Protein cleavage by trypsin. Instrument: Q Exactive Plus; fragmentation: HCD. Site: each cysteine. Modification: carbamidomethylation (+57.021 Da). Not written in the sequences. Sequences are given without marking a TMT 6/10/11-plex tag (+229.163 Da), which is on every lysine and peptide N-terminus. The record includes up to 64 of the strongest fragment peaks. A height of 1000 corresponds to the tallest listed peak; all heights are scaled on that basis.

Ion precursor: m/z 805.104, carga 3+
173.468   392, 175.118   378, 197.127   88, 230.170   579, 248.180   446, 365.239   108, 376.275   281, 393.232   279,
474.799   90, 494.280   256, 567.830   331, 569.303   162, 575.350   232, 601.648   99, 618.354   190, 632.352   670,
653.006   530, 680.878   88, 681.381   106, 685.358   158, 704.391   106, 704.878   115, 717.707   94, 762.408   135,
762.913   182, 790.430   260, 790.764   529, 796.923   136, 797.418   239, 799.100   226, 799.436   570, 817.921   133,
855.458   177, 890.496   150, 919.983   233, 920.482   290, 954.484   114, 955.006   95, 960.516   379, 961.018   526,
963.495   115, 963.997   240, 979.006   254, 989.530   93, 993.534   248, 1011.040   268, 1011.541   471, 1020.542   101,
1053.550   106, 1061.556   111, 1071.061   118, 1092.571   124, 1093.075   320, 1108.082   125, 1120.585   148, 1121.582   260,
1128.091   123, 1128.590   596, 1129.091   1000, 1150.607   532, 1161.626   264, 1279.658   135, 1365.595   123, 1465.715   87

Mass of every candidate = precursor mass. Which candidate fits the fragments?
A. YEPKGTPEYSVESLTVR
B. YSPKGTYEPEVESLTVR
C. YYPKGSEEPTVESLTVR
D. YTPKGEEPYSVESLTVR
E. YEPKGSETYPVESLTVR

Option D.

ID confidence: 0.99
Peak identities: 175.118 (y1) | 575.350 (y5) | 704.391 (y6) | 890.496 (y8) | 1053.550 (y9) | 1150.607 (y10) | 1279.658 (y11) | 1465.715 (y13) | 960.516 (y15++) | 1011.040 (y16++) | 393.232 (b1) | 494.280 (b2) | 474.799 (b4++) | 567.830 (b6++) | 632.352 (b7++) | 680.878 (b8++) | 762.408 (b9++) | 855.458 (b11++) | 919.983 (b12++) | 963.495 (b13++) | 796.923 (b10-H2O++) | 797.418 (b10-NH3++) | 954.484 (b13-H2O++) | 1061.556 (b15-H2O++) | 365.239 (a1) | 799.100 (p-H2O+++) | 799.436 (p-NH3+++) | 230.170 (cleaved tag) | 681.381 (b8++ M+1) | 762.913 (b9++ M+1) | 920.482 (b12++ M+1) | 961.018 (y15++ M+1) | 963.997 (b13++ M+1) | 1011.541 (y16++ M+1)